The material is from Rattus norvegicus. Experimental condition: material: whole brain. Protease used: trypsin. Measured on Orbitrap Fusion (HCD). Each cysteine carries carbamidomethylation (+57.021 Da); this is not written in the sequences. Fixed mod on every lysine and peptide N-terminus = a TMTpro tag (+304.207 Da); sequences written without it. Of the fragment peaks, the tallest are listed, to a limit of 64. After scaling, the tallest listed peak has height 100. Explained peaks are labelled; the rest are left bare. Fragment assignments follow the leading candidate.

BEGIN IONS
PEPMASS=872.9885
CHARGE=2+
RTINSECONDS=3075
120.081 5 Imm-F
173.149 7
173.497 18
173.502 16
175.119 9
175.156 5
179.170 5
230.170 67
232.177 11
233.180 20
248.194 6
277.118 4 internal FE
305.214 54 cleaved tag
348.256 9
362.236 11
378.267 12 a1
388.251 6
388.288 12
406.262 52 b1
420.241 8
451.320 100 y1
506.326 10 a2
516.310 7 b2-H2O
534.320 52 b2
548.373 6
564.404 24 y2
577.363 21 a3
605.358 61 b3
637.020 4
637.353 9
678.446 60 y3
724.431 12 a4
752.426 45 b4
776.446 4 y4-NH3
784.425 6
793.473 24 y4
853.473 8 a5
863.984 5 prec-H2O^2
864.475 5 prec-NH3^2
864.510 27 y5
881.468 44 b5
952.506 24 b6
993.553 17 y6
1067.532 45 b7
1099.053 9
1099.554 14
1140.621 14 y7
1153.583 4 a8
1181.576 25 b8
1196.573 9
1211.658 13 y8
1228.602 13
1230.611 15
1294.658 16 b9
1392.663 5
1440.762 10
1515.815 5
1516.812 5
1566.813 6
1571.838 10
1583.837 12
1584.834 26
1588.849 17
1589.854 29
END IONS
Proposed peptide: TQAFEADNLK (confidence 0.99)
Molecular formula: C65[13C]14H127N15[15N]4O24
Error: -1.6 ppm
Bond coverage: 9 of 9
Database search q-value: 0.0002
Stretches of unproven order: none